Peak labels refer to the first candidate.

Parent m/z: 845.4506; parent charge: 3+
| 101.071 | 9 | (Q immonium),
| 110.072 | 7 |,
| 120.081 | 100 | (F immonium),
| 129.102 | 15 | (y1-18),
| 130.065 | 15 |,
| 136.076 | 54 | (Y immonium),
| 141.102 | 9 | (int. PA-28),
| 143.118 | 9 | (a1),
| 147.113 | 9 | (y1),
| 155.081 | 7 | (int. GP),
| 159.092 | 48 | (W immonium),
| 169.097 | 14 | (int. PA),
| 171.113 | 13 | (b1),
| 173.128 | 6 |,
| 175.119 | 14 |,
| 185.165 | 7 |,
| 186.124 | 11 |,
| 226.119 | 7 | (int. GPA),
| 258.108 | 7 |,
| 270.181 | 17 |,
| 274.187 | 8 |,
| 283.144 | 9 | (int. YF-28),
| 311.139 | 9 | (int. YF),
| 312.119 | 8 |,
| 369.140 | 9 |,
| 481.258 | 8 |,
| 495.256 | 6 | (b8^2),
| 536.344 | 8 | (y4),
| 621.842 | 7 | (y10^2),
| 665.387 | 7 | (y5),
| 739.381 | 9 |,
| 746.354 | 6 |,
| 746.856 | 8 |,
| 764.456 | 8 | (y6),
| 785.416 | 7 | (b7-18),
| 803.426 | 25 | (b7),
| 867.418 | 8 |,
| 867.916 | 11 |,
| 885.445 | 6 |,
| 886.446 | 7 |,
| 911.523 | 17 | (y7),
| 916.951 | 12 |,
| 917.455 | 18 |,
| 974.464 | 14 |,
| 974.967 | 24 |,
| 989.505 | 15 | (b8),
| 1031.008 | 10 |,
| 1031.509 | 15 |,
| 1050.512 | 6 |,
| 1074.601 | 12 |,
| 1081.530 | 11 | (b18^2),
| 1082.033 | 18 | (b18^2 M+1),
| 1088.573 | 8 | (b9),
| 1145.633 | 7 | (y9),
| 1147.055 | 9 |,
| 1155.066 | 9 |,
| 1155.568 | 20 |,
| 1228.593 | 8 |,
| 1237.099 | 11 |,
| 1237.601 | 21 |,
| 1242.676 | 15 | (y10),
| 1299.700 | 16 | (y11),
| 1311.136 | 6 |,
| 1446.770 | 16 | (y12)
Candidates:
1) [Carbamidomethyl]-ITKTSSQWVFGPAYFVEYLIK: 0.50
2) ITK[Carbamidomethyl]TSSQWVFGPAYFVEYLIK: 0.35
Positional isomers that this scan does not fully resolve.

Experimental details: The sample was digested using trypsin. What were the spectra measured on? Q Exactive HF-X.